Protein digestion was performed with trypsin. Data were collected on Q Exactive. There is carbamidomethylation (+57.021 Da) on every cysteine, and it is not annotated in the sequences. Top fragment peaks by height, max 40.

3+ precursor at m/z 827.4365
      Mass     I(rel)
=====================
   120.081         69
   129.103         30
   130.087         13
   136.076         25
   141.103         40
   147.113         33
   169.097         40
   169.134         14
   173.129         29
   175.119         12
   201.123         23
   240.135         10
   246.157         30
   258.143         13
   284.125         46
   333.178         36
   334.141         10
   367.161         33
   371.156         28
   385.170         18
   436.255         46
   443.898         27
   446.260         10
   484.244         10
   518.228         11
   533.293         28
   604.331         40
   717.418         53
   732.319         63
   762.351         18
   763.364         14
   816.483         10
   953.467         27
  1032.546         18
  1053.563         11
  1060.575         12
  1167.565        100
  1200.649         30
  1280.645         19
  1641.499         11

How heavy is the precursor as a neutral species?
It comes to 2479.288 Da, via (m/z − 1.00728) × 3.

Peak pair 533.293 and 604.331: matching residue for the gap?
A residue mass of 71.037, that of alanine (A), matches the observed gap of 71.038.

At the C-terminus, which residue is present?
Lysine, i.e. K.

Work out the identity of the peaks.
y1 147.113, y3 333.178, y4 446.260, y5 533.293, y6 604.331, y7 717.418, y8 816.483, y10 1032.546, y12 1200.649, b2 240.135, b3(2+) 169.097, b4 436.255, b9 953.467, b11 1167.565, b12 1280.645, y1-18 129.103, y1-17 130.087, y2-18 258.143, TV-28 internal 173.129, TV internal 201.123, PAD internal 284.125, GEF internal 334.141, PSGE internal 371.156, PADT internal 385.170, PSGEF internal 518.228, imm F 120.081

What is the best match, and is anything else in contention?
(-17.03)-QKPVPSGEFVDIPADTVIASIGEK, probability 99%

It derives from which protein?
4Fe-4S ferredoxin-type domain-containing protein (HMPREF9195_02062, A0AA87TFS3, Treponema medium), residues 751 to 774.